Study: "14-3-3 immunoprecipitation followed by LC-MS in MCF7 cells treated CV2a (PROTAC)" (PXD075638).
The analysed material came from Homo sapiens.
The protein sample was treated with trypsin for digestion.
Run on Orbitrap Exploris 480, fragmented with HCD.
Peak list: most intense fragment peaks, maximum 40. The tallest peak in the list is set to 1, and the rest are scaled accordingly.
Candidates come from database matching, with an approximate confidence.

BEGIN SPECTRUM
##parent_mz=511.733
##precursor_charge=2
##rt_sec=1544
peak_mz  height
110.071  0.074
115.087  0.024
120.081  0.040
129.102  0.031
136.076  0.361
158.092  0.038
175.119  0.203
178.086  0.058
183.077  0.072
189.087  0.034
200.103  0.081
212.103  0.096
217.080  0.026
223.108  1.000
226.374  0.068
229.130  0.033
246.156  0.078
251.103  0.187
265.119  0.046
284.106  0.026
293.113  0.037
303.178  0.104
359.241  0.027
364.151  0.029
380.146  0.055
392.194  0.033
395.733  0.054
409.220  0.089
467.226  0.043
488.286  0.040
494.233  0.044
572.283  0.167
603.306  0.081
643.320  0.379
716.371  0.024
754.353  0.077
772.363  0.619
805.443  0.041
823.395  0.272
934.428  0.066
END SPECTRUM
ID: SYEAYYAR
Probability correct: 99%
Molecular formula: C47H63N11O15
Calculated monoisotopic mass: 1021.4505 Da
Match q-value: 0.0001
Protein match: Protein TANC2 (TANC2, Q9HCD6)
Residues: 1324-1331
Measured neutral mass: 1021.451 Da
Peak assignments:
| m/z | ion |
|---|---|
| 223.11 | a2 |
| 772.36 | y6 |
| 643.32 | y5 |
| 136.08 | imm Y |
| 175.12 | y1 |
| 251.10 | b2 |
| 572.28 | y4 |
| 409.22 | y3 |
| 246.16 | y2 |
| 754.35 | y6-H2O |
| 380.15 | b3 |
| 265.12 | int YE-CO |
| 158.09 | y1-NH3 |
| 293.11 | int YE |
| 229.13 | y2-NH3 |
| 392.19 | y3-NH3 |
| 364.15 | int YEA |